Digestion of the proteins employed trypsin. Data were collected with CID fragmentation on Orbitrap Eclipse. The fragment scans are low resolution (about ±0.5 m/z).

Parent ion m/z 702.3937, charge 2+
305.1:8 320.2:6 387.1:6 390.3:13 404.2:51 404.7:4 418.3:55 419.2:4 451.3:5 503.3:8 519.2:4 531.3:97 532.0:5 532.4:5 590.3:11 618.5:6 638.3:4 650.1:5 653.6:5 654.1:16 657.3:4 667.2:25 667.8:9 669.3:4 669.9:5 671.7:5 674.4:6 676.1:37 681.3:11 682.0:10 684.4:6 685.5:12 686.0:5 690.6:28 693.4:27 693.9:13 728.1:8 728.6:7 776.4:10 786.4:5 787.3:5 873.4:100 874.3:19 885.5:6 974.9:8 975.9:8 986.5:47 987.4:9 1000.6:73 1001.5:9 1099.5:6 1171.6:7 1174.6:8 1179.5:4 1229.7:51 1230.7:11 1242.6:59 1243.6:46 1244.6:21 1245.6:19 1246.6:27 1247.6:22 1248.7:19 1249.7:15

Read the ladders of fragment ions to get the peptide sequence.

For the precursor at m/z 702.3937 in charge state 2+, the neutral mass is 1402.773 Da.

The y series is read from the C-terminus and starts from water plus a proton (19.018):
y? 404.2: +385.2 = unidentified residues
y? 519.2: +115.0 = D
y? 776.4: +257.2 = possibly A + W, or C(+57.02) + P, or E + Q, or R + T
y? 873.4: +97.0 = P
y? 986.5: +113.1 = L/I
From the last y ion up to MH+: 417.3 = L/I with the terminal +304.21

Reading the b ions from the N-terminus, with a proton (1.007) as the start:
b1 418.3: +417.3 = L/I with the terminal +304.21
b2 531.3: +113.0 = L/I
b4 685.5: +154.2 = possibly G + P
b5 786.4: +100.9 = T
b6 885.5: +99.1 = V
b7 1000.6: +115.1 = D
b9 1229.7: +229.1 = possibly D + N, or Q + T
Step from the final b ion to the whole peptide (MH+ - H2O): 156.1 = R

Between the cleavages of b 685.5 and y 776.4, by the precursor mass: 57.1 = G

That gives [+304.2071]-LLPGTVD<gap 229.1>R; these steps do not settle the rest. L = Leu or Ile.

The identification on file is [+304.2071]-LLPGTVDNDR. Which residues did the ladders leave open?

ND weighs 229.070, for the gap of 229.1.
The whole peptide comes to 1402.774 Da, against 1402.773 measured.

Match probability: 99%
Assignments: 387.1 [y3-NH3], 390.3 [a1], 404.2 [y3], 418.3 [b1], 419.2 [b1 13C], 503.3 [a2], 519.2 [y4], 531.3 [b2], 685.5 [b4], 693.4 [precursor-H2O^2], 776.4 [y7], 786.4 [b5], 873.4 [y8], 874.3 [y8 13C], 885.5 [b6], 986.5 [y9], 987.4 [y9 13C], 1000.6 [b7], 1001.5 [b7 13C], 1229.7 [b9], 1230.7 [b9 13C]